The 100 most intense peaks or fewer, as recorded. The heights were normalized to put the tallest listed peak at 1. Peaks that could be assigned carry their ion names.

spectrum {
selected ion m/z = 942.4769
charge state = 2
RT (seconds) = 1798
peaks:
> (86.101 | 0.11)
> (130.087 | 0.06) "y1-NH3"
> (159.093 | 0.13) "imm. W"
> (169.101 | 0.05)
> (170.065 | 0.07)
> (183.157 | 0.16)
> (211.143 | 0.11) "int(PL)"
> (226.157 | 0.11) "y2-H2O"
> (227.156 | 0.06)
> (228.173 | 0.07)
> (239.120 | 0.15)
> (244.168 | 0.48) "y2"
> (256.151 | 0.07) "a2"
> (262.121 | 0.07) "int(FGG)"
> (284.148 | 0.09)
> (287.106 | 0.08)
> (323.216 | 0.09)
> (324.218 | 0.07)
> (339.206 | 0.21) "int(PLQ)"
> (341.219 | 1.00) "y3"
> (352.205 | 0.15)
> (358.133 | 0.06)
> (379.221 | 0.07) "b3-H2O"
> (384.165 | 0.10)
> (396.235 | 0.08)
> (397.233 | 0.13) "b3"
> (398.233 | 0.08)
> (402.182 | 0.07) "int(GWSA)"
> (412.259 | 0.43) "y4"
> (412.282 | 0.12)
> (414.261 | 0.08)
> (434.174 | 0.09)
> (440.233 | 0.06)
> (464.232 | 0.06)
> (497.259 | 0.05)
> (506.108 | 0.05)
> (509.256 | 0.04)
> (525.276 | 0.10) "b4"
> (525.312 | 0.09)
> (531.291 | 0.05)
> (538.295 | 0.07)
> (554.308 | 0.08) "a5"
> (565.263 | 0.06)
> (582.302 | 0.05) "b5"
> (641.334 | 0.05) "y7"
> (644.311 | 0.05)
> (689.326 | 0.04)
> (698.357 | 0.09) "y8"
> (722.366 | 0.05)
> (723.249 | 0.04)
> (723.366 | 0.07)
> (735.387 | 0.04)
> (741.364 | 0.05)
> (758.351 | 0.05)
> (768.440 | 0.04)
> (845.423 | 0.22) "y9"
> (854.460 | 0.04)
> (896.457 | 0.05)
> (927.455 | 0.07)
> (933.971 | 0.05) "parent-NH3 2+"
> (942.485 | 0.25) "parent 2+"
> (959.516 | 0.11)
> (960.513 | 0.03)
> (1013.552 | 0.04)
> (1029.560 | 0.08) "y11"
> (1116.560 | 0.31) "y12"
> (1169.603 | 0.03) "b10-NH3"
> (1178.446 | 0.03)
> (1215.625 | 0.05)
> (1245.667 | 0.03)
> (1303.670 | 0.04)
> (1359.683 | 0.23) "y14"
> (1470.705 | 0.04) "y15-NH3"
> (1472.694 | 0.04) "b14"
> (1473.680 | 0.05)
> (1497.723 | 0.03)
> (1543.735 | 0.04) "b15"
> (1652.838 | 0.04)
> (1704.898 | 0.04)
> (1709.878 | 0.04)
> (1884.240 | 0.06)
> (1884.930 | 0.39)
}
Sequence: WPLQGWSAIFGGGDAPPK
P(correct): 99%
Modifications: none; Calculated monoisotopic mass: 1882.9366 Da; Precursor mass error: +1.4 ppm; Backbone bonds with an ion: 11 of 17; Source protein: glutathione transferase (GSTM4_1, A0A922LED1); Location: 201-218

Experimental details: The sample was prepared from Schistosoma haematobium. Sample details: run type: fraction series; strain: Egyptian strain; extract: OFFGEL fraction, trypsin digest; fraction: 10. Digested with trypsin. MS used: TripleTOF 5600.